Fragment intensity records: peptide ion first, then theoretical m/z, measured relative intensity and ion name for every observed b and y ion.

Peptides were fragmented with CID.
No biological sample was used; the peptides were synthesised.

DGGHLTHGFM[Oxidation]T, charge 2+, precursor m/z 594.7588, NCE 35
173.056; I=0.03 = b2
230.077; I=0.15 = b3
240.614; I=0.10 = b5^2
267.101; I=5.04 = y2
291.138; I=0.03 = b6^2
304.628; I=0.13 = y5^2
355.152; I=0.12 = y6^2
359.667; I=0.45 = b7^2
367.136; I=5.35 = b4
411.694; I=0.08 = y7^2
414.169; I=1.67 = y3
471.191; I=3.02 = y4
535.230; I=100.00 = b10^2
537.245; I=17.31 = y10^2
581.268; I=3.85 = b6
608.250; I=5.21 = y5
709.297; I=9.10 = y6
718.327; I=9.99 = b7
775.348; I=4.94 = b8
822.381; I=8.28 = y7
922.417; I=16.67 = b9
959.440; I=0.48 = y8
1016.462; I=0.14 = y9
1069.452; I=0.70 = b10
1073.483; I=0.04 = y10

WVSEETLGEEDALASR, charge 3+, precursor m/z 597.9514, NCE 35
175.119; I=7.65 = y1
259.158; I=6.35 = y5^2
262.151; I=13.45 = y2
286.155; I=11.30 = b2
333.188; I=60.45 = y3
373.187; I=8.44 = b3
381.193; I=10.16 = y7^2
445.714; I=9.36 = y8^2
446.272; I=58.25 = y4
474.225; I=21.88 = y9^2
502.230; I=18.88 = b4
517.309; I=38.67 = y5
530.767; I=42.50 = y10^2
581.291; I=100.00 = y11^2
631.272; I=27.08 = b5
632.336; I=34.79 = y6
645.812; I=47.46 = y12^2
710.334; I=20.90 = y13^2
732.320; I=23.83 = b6
753.850; I=68.95 = y14^2
761.379; I=23.30 = y7
803.384; I=16.58 = y15^2
845.404; I=25.34 = b7
890.421; I=5.35 = y8
902.425; I=7.06 = b8
947.443; I=13.66 = y9
1031.468; I=16.71 = b9
1060.527; I=0.82 = y10
1160.511; I=2.84 = b10
1161.575; I=1.06 = y11
1275.538; I=6.56 = b11
1346.575; I=22.92 = b12

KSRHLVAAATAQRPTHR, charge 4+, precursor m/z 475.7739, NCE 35
138.413; I=0.02 = y3^3
170.436; I=0.04 = b4^3
170.764; I=0.53 = y4^3
175.119; I=3.26 = y1
207.116; I=0.16 = y3^2
208.131; I=0.05 = b5^3
216.134; I=0.28 = b2
241.154; I=0.19 = b6^3
255.151; I=1.22 = b4^2
255.643; I=1.22 = y4^2
265.484; I=0.12 = y6^3
288.512; I=0.75 = b8^3
289.163; I=7.53 = y7^3
311.693; I=7.70 = b5^2
312.178; I=7.70 = y2
312.191; I=7.70 = b9^3
322.846; I=0.56 = y8^3
346.525; I=0.91 = y9^3
361.227; I=16.89 = b6^2
370.204; I=0.42 = y10^3
372.235; I=0.76 = b3
393.883; I=0.97 = y11^3
396.746; I=7.18 = b7^2
397.723; I=2.73 = y6^2
412.239; I=0.43 = b12^3
413.226; I=1.27 = y3
432.264; I=7.64 = b8^2
433.241; I=4.36 = y7^2
464.272; I=5.33 = b13^3
464.600; I=5.33 = y13^3
483.765; I=6.40 = y8^2
496.623; I=0.37 = b14^3
509.294; I=3.52 = b4
510.278; I=7.89 = y4
510.287; I=7.89 = y14^3
518.307; I=1.76 = b10^2
519.284; I=13.56 = y9^2
530.306; I=1.10 = b15^3
553.825; I=1.06 = b11^2
554.802; I=21.24 = y10^2
562.320; I=2.92 = y15^3
575.992; I=2.47 = b16^3
590.321; I=100.00 = y11^2
591.331; I=64.79 = y16^3
617.854; I=1.33 = b12^2
622.378; I=2.49 = b5
639.855; I=22.62 = y12^2
666.379; I=0.22 = y5
695.905; I=0.24 = b13^2
696.397; I=2.34 = y13^2
721.447; I=1.18 = b6
744.431; I=0.09 = b14^2
764.926; I=0.74 = y14^2
792.484; I=0.57 = b7
794.438; I=0.10 = y6
794.955; I=0.58 = b15^2
842.977; I=0.03 = y15^2
863.485; I=0.54 = b16^2
863.521; I=0.54 = b8
865.475; I=0.02 = y7
886.493; I=0.02 = y16^2
934.558; I=0.46 = b9
1106.643; I=0.03 = b11
1108.597; I=0.03 = y10
1278.703; I=0.01 = y12

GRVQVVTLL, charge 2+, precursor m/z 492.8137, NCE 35
214.130; I=0.38 = b2
221.132; I=0.02 = b4^2
245.186; I=8.48 = y2
313.198; I=0.41 = b3
320.200; I=0.25 = b6^2
346.234; I=13.95 = y3
370.724; I=3.52 = b7^2
427.266; I=100.00 = b8^2
441.257; I=2.33 = b4
445.302; I=5.90 = y4
464.303; I=0.52 = y8^2
540.325; I=8.01 = b5
544.370; I=1.44 = y5
639.394; I=27.25 = b6
672.429; I=0.26 = y6
740.441; I=16.13 = b7
771.497; I=0.60 = y7
853.525; I=12.48 = b8
927.599; I=0.01 = y8

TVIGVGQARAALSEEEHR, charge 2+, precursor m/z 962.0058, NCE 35
312.178; I=17.99 = y2
314.207; I=0.62 = b3
371.229; I=4.92 = b4
441.220; I=9.46 = y3
470.297; I=3.45 = b5
477.280; I=2.09 = b10^2
512.799; I=1.80 = b11^2
527.319; I=1.59 = b6
569.341; I=2.12 = b12^2
570.263; I=20.04 = y4
599.302; I=20.61 = y10^2
655.377; I=3.44 = b7
677.378; I=1.44 = b14^2
698.850; I=6.07 = y12^2
699.306; I=8.93 = y5
726.414; I=3.39 = b8
727.361; I=4.88 = y13^2
741.899; I=2.46 = b15^2
786.338; I=10.54 = y6
805.406; I=8.31 = y15^2
806.420; I=8.42 = b16^2
861.948; I=6.78 = y16^2
874.950; I=15.09 = b17^2
882.516; I=15.23 = b9
899.422; I=25.71 = y7
911.482; I=10.55 = y17^2
953.553; I=100.00 = b10
970.459; I=5.47 = y8
1024.590; I=6.75 = b11
1041.496; I=16.52 = y9
1137.674; I=13.06 = b12
1197.597; I=1.14 = y10
1224.706; I=8.05 = b13
1268.634; I=1.00 = y11
1353.749; I=42.07 = b14
1396.693; I=0.30 = y12
1453.714; I=1.99 = y13
1482.791; I=37.16 = b15
1552.783; I=0.91 = y14
1611.834; I=73.14 = b16
1748.893; I=53.76 = b17
1821.957; I=0.73 = y17

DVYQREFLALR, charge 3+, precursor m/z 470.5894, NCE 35
144.605; I=0.01 = y2^2
175.119; I=3.55 = y1
180.124; I=0.34 = y3^2
215.103; I=31.10 = b2
236.666; I=2.72 = y4^2
288.203; I=6.12 = y2
310.200; I=3.60 = y5^2
359.240; I=32.25 = y3
374.721; I=0.71 = y6^2
378.166; I=4.57 = b3
472.324; I=0.34 = y4
506.225; I=1.85 = b4
561.783; I=8.64 = b9^2
598.333; I=100.00 = y9^2
618.325; I=1.06 = b10^2
619.393; I=10.17 = y5
662.326; I=1.41 = b5
748.435; I=2.07 = y6
791.368; I=4.70 = b6
904.536; I=0.06 = y7
938.437; I=2.92 = b7
1051.521; I=0.11 = b8
1122.558; I=0.08 = b9